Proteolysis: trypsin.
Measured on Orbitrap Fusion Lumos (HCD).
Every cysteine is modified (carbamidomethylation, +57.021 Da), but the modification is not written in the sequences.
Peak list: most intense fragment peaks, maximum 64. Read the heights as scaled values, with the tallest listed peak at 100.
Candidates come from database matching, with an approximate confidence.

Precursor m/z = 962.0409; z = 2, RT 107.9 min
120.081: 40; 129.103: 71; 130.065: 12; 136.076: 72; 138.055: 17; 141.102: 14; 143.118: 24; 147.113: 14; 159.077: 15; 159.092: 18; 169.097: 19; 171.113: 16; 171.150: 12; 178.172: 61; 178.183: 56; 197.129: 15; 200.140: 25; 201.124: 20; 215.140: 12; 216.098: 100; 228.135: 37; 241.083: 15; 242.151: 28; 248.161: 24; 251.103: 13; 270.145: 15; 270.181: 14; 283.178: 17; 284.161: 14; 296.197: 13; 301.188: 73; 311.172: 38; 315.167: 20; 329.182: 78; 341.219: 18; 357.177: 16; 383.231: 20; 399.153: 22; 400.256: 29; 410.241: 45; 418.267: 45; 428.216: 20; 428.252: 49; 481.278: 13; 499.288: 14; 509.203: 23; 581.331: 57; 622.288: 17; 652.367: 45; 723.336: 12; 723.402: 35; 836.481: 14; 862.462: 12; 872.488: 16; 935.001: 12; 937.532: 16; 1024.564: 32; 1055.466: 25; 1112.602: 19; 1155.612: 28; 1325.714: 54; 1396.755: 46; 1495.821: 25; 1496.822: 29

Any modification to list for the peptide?
No, none to report.

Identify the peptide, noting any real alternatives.
  SAGLVVAGLMSTLAAYGLTK 0.99

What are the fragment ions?
b3 216.098
b4 329.182
a4 301.188
imm(Y) 136.076
y1-H2O 129.103
y5 581.331
y13 1325.714
b5 428.252
y14 1396.755
y6 652.367
y4 418.267
b5-H2O 410.241
b4-H2O 311.172
int VAG 228.135
y7 723.402
y10 1024.564
y4-H2O 400.256
y15 isotope 1496.822
int AGL 242.151
y11 1155.612
y15 1495.821
int GL-CO 143.118
y2 248.161
int AGLV 341.219
y9 937.532
int GL 171.113
b2 159.077
int TL-H2O 197.129
int GLV 270.181
y1 147.113
y8 836.481
int TL 215.140

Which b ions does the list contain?
b2, b3, b4 and b5.

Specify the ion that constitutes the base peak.
At m/z 216.098: b3, corresponding to the first 3 residues (SAG), charge 1+.